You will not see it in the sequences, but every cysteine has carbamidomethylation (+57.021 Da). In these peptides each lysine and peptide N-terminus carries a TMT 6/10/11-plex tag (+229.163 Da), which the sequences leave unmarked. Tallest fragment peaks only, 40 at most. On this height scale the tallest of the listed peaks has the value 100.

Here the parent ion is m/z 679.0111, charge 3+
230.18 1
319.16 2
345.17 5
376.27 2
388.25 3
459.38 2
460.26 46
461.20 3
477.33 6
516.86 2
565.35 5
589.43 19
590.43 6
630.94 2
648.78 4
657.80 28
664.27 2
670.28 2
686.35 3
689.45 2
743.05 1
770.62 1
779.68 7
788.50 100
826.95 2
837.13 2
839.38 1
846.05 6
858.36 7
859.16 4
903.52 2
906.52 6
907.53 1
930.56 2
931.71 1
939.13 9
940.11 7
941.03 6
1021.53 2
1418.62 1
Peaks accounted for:
345.17 → b1
376.27 → y1
460.26 → b2
461.20 → b2 13C
477.33 → y2
565.35 → b8++
589.43 → y8++
686.35 → b4
689.45 → y4
788.50 → y12++
846.05 → y13++
858.36 → b6
859.16 → b6 13C
906.52 → y6
907.53 → y6 13C
1021.53 → y7
Best candidate: DDPEGDRDGCVITK - 99%
Modifications: only the fixed ones | Molecular formula: C78[13C]8H141N21[15N]2O31S | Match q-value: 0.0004

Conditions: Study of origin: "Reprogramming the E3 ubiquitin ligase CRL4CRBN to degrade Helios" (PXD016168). The sample was obtained from Homo sapiens. Experimental condition: run type: fraction series; strain: Jurkat; material: cells; health: T-cell acute lymphoblastic leukemia cell line; time: 4 hours; tmt channels: vehicle (DMSO) x3, ALV1 1 µM, ALV2 1 µM; fraction: 2. The digestion used trypsin. The mass spectrometer used was Orbitrap Fusion Lumos, with CID as the fragmentation method. Low-resolution MS/MS; allow 0.5 m/z on fragment masses.